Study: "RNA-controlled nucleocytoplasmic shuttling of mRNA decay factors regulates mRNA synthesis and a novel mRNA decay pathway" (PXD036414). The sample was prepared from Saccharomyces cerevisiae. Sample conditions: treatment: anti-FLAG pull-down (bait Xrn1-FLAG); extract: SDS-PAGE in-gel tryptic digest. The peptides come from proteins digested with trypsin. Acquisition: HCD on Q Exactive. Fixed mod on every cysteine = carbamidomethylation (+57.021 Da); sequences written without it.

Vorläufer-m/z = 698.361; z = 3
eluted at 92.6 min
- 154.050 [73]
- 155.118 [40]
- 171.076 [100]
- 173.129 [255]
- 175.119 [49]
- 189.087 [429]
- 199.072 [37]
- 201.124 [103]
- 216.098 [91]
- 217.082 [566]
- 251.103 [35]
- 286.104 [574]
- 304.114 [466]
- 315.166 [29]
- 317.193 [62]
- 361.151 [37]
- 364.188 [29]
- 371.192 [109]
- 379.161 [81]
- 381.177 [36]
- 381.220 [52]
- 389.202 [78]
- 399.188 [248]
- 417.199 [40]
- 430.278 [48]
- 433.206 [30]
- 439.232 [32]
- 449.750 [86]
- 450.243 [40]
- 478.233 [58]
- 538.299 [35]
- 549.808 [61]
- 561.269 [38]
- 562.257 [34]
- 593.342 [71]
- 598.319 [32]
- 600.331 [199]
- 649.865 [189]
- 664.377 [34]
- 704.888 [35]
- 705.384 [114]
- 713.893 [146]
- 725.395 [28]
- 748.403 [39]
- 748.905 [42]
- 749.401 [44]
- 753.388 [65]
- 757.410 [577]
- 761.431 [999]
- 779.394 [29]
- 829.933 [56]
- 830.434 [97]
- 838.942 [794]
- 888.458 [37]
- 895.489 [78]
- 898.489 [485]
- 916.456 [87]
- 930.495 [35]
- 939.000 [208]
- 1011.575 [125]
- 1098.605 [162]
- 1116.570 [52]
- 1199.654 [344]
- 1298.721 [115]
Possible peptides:
- SESIYSQVTSLHPAYIAAR - confident, 99%
Molecular formula: C93H145N25O30; Monoisotopic mass: 2092.0589 Da; Share of listed intensity explained: 91%; Cleavages seen: 16 of 18; Source protein: RNA polymerase-associated protein CTR9 (CTR9, P89105); Protein positions: 558-576; Observed mass: 2092.061 Da; Order not fixed by the main ion series: S1-E2
Fragment annotation:
y7	761.431
y15^2+	838.942
y14^2+	757.410
b3-H2O	286.104
b2	217.082
y8	898.489
b3	304.114
a2	189.087
y11	1199.654
internal SI-CO	173.129
b4-H2O	399.188
y17^2+	939.000
y11^2+	600.331
y12^2+	649.865
y10	1098.605
y13^2+	713.893
y9	1011.575
y12	1298.721
y13-NH3^2+	705.384
internal SI	201.124
y15-NH3^2+	830.434
internal SQ	216.098
y8^2+	449.750
internal YSQ	379.161
y16^2+	895.489
a4	389.202
y5	593.342
y3	317.193
y10^2+	549.808
internal YSQV	478.233
y15-H2O^2+	829.933
y7^2+	381.220
y1	175.119
y4	430.278
y14-H2O^2+ 13C2	749.401
y14-H2O^2+ 13C	748.905
b4	417.199
y14-H2O^2+	748.403
b2-H2O	199.072
internal YSQ-H2O	361.151
y17-NH3^2+	930.495
internal YS	251.103
y13-H2O^2+	704.888
y6	664.377
b5-H2O	562.257
internal TSLH	439.232
internal SQV	315.166
internal SIY	364.188